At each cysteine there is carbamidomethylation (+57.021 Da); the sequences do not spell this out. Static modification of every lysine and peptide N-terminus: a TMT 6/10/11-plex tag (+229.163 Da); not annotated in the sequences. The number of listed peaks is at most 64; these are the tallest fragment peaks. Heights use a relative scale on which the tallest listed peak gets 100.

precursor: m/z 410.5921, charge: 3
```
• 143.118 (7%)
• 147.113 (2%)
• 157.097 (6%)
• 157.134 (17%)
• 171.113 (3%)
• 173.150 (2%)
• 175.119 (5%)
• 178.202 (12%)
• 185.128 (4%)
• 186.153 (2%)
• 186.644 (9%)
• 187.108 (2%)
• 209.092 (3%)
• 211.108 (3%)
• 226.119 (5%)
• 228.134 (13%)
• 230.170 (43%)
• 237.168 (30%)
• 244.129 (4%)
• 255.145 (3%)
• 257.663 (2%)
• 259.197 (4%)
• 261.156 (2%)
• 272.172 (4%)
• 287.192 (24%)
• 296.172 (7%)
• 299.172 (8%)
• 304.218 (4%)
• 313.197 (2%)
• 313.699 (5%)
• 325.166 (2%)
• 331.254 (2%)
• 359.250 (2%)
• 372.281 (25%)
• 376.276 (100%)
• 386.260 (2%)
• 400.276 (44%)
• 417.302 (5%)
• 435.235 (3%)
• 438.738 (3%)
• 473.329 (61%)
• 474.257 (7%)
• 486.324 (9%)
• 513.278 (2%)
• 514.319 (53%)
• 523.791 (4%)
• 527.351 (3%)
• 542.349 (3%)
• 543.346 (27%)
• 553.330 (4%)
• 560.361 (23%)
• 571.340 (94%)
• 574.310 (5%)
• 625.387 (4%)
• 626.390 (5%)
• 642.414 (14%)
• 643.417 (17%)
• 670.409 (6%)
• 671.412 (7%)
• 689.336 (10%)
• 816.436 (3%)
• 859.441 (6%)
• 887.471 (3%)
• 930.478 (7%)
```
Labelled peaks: 376.276 -> y1 | 473.329 -> y2 | 237.168 -> y2^2 | 560.361 -> y3 | 287.192 -> b1 | 400.276 -> b2 | 514.319 -> b3 | 571.340 -> b4 | 670.409 -> b5 | 359.250 -> y1-NH3 | 542.349 -> y3-H2O | 272.172 -> y3-NH3^2 | 553.330 -> b4-H2O | 259.197 -> a1 | 372.281 -> a2 | 486.324 -> a3 | 543.346 -> a4 | 642.414 -> a5 | 157.097 -> int GV | 187.108 -> int VS | 226.119 -> int GVS-H2O | 228.134 -> int IN | 244.129 -> int GVS | 230.170 -> tag ion
Rank 1: GINGVSPK
Posterior probability: 0.99
Chemical formula: C49[13C]8H98N12[15N]2O15
Monoisotopic mass: 1228.7545 Da
Precursor mass error: -0.0 ppm
Matched intensity: 75%
Neutral mass: 1228.754 Da

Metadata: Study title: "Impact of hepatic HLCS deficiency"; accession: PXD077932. The sample was prepared from Mus musculus. Digestion: trypsin. Instrument and fragmentation method: Orbitrap Fusion Lumos, HCD.